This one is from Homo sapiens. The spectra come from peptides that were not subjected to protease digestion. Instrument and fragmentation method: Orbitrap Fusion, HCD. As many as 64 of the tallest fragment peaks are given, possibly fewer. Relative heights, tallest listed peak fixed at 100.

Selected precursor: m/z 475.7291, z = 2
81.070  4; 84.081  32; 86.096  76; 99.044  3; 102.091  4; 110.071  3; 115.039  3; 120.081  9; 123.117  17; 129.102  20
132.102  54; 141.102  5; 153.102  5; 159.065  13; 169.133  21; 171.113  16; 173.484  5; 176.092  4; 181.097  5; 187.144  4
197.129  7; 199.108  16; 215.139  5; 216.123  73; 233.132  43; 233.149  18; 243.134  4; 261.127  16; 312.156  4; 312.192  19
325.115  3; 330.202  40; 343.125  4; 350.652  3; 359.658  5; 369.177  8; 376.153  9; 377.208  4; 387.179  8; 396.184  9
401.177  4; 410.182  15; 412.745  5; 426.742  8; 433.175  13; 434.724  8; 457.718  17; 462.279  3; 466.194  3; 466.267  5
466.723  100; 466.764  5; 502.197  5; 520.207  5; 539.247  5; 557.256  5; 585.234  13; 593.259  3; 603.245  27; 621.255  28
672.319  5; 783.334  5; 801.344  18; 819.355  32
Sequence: M(+15.99)IDGSTPTI
Estimated probability: 0.99
Molecular formula: C39H67N9O16S; Monoisotopic mass: 949.4426 Da; Explained intensity: 62%; Cleavages seen: 7 of 8; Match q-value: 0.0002; From protein: Midasin (MDN1, Q9NU22); Location: 2272-2280; Protein's organism: Homo sapiens; Neutral mass: 949.444 Da
Annotated peaks:
466.723: p-H2O++
86.096: immonium L/I
132.102: y1
233.132: a2
330.202: y3
819.355: b8
621.255: b6
603.245: b6-H2O
312.192: y3-H2O
801.344: b8-H2O
233.149: y2
171.113: internal-TP-CO
261.127: b2
199.108: internal-TP
433.175: b4
376.153: b3
369.177: b4-CH4SO
197.129: b2-CH4SO
672.319: y7-H2O
557.256: b6-CH4SO
502.197: b5-H2O
520.207: b5
215.139: y2-H2O
181.097: internal-TP-H2O
312.156: b3-CH4SO
593.259: a6